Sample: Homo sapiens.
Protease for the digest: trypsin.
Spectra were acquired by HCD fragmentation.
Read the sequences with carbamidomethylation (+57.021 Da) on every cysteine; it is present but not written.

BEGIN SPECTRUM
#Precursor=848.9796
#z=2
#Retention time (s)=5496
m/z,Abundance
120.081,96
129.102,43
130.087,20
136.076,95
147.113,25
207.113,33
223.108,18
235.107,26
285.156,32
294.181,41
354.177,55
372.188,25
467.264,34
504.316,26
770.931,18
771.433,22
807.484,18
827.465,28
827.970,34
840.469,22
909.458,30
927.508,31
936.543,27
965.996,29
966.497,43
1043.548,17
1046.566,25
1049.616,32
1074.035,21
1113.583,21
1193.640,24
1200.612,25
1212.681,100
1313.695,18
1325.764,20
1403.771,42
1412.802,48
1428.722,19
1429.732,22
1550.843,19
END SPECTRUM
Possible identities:
- [Carbamyl]-IQSIYLERFPIFK [high]
Elemental formula: C82H125N19O20
Theoretical neutral mass: 1695.9348 Da
Mass error: +5.8 ppm
Bonds covered: 11 of 12
Source protein: U3 small nucleolar RNA-associated protein 18 homolog (UTP18, Q9Y5J1)
Location: 288-300
Protein's organism: Homo sapiens
Residues whose order the peaks leave open: P10-I11
Ion assignments: {"imm F": 120.081, "a1": 129.102, "y1-17": 130.087, "imm Y": 136.076, "y1": 147.113, "b2": 285.156, "y2": 294.181, "b3-18": 354.177, "b3": 372.188, "b4-18": 467.264, "y4": 504.316, "y12^2+": 770.931, "y12^2+ iso1": 771.433, "y6": 807.484, "parent-17^2+": 840.469, "y7": 936.543, "b8": 1046.566, "y8": 1049.616, "b9": 1193.640, "y9": 1212.681, "y10": 1325.764, "b11": 1403.771, "y11": 1412.802, "b12": 1550.843}